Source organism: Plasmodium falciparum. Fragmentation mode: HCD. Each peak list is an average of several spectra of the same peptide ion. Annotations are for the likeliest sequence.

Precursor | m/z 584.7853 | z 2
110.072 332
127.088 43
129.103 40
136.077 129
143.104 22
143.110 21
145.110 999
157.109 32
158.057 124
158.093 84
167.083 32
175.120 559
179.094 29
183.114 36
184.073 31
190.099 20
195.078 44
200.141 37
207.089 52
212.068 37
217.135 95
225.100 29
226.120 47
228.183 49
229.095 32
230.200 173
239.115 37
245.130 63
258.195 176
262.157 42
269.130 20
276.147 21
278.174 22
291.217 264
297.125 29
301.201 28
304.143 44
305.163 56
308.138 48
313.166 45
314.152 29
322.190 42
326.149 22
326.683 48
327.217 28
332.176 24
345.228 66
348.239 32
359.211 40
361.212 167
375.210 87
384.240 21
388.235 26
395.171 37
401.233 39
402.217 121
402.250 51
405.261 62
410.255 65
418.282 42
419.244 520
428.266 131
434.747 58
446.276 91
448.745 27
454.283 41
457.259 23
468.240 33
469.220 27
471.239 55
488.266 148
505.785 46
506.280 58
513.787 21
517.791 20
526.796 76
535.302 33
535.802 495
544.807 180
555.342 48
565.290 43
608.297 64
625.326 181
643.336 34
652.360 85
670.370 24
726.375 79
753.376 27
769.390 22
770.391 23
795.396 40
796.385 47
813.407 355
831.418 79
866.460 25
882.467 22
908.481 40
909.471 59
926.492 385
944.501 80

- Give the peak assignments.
  145.11 = intact tag; 175.12 = y1; 419.24 = y3; 535.80 = p-H3PO4^2; 813.41 = y7-H3PO4; 110.07 = immonium H; 625.33 = y5-H3PO4; 258.20 = b1; 230.20 = a1; 488.27 = y4-H3PO4; 428.27 = b3-H2O; 402.22 = y3-NH3; 217.14 = int. PF-CO; 446.28 = b3; 375.21 = b6-H3PO4^2; 652.36 = b5-H3PO4; 158.09 = y1-NH3; 726.38 = y6-H3PO4; 345.23 = b2; 245.13 = int. PF; 305.16 = y2-NH3; 308.14 = int. STH-H2O; 326.68 = b5-H3PO4^2; 313.17 = y5-H3PO4^2; 418.28 = a3; 322.19 = y2; 401.23 = y3-H2O; 239.12 = int. TH; 157.11 = y1-H2O; 327.22 = b2-H2O; 448.75 = b7-H3PO4^2; 326.15 = int. STH

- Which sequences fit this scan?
  [+144.1021]-LSTHS[+79.9663]PFR 98%

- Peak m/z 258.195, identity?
  What appears at m/z 258.195 is b1, namely the first residue (L), charge 1+.

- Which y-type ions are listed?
  y1, y2 and y3.

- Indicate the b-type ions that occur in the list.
  b1, b2 and b3.